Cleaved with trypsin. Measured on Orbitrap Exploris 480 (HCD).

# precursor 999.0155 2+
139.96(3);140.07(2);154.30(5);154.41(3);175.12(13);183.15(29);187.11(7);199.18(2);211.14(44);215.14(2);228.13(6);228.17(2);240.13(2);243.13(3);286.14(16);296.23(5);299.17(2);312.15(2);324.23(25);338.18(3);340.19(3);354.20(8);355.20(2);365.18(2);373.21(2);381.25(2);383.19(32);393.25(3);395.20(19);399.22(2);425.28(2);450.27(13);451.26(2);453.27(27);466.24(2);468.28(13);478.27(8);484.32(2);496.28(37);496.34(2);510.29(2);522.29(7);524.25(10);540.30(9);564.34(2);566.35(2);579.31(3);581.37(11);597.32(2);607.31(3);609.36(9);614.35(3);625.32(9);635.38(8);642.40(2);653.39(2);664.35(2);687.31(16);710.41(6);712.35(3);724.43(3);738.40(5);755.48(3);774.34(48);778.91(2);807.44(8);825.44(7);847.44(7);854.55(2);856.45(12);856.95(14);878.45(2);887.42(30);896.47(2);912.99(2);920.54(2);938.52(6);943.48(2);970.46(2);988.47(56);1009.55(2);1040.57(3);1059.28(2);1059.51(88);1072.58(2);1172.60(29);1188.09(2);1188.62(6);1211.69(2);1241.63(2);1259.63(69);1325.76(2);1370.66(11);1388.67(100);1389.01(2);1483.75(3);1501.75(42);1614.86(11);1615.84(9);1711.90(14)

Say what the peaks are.
y(1) 175.12
y(2) 338.18
y(3) 395.20
y(4) 524.25
y(5) 687.31
y(6) 774.34
y(7) 887.42
y(8) 988.47
y(9) 1059.51
y(10) 1172.60
y(11) 1259.63
y(12) 1388.67
y(13) 1501.75
y(15) 1711.90
y(15)^2+ 856.45
y(16)^2+ 912.99
b(3) 286.14
b(4) 383.19
b(5) 496.28
b(6) 609.36
b(7) 738.40
b(8) 825.44
b(9) 938.52
b(10) 1009.55
y(8)-H2O 970.46
y(12)-H2O 1370.66
y(13)-H2O 1483.75
y(15)-H2O^2+ 847.44
b(4)-H2O 365.18
b(5)-H2O 478.27
a(4) 355.20
a(5) 468.28
a(6) 581.37
a(7) 710.41
internal LP-CO 183.15
internal LP 211.14
internal TL 215.14
internal IE 243.13
internal LPL 324.23
internal PLIE 453.27
internal PLIES 540.30
internal PLIESL 653.39
y(15)^2+ 13C 856.95

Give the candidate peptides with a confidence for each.
GDLPLIESLATLSYEGYR
P(correct): 99%

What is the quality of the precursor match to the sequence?
The theoretical value, m/z 999.0149, yields a relative error of +0.6 ppm.